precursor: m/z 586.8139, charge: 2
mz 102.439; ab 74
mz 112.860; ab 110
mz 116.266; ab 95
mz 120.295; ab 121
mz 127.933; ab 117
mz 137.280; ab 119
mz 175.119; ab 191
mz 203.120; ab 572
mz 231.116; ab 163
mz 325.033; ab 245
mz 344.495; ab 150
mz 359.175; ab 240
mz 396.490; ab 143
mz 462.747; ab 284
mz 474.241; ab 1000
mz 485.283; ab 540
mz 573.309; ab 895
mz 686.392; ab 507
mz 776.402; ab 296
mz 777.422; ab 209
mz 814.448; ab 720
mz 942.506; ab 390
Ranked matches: {"MVQQLVGGANR": "very high, 99%"}
Calculated mass: 1171.6132 Da
Matched intensity: 65%
Order taken from the database: M1-V2, G7-N10
Assigned peaks: y1 = 175.12 | a2 = 203.12 | b2 = 231.12 | b3 = 359.18 | y5 = 474.24 | y6 = 573.31 | y7 = 686.39 | y8 = 814.45 | y9 = 942.51

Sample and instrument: The sample originates from Arabidopsis thaliana. Experimental condition: material: seedlings; time: 1 week old; genotype: wild type; treatment: GFP-Trap pull-down; extract: GFP-Trap immunoprecipitate, on-bead digest. The proteins were cleaved with trypsin. Run on Orbitrap Eclipse, fragmented with HCD.